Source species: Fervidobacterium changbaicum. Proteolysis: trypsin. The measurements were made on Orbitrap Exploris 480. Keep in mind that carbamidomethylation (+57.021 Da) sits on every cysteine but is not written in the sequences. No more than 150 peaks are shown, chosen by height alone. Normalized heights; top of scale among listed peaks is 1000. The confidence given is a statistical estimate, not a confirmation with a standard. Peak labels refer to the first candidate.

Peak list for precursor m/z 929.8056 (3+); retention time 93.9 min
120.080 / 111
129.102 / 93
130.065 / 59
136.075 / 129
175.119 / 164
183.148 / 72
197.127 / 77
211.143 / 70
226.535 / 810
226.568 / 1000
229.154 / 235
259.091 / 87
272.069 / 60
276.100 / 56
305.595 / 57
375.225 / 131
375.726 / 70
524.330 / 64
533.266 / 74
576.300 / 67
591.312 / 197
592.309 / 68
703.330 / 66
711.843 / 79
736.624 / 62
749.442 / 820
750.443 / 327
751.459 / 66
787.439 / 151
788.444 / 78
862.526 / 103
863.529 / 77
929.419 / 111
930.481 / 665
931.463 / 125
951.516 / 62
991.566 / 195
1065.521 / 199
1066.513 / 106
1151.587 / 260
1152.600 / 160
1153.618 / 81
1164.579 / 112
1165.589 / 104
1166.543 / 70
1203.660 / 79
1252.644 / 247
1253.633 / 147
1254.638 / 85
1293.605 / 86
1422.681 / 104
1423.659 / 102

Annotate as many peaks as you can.
mz,ion
175.12,y1
524.33,y4
749.44,y6
375.23,y6++
862.53,y7
991.57,y8
1151.59,y9
576.30,y9++
1252.64,y10
591.31,b5
787.44,b7
1065.52,b9
533.27,b9++
1422.68,b12
711.84,b12++
703.33,b12-NH3++
183.15,internal-LP-CO
197.13,internal-PV
211.14,internal-LP
259.09,internal-EE
136.08,imm Y
375.73,y6++ M+1
750.44,y6 M+1
788.44,b7 M+1
863.53,y7 M+1
1152.60,y9 M+1

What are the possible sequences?
1. KGYELPVYDVEELTCEIPQHLVR: very strong

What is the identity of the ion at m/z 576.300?
Ion: y9++. m/z: 576.300. Corresponds to the last 9 residues (CEIPQHLVR), charge 2+.

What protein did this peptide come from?
Probable glycine dehydrogenase (decarboxylating) subunit 2 (gcvPB, A0ABX5QRC0), residues 12 to 34.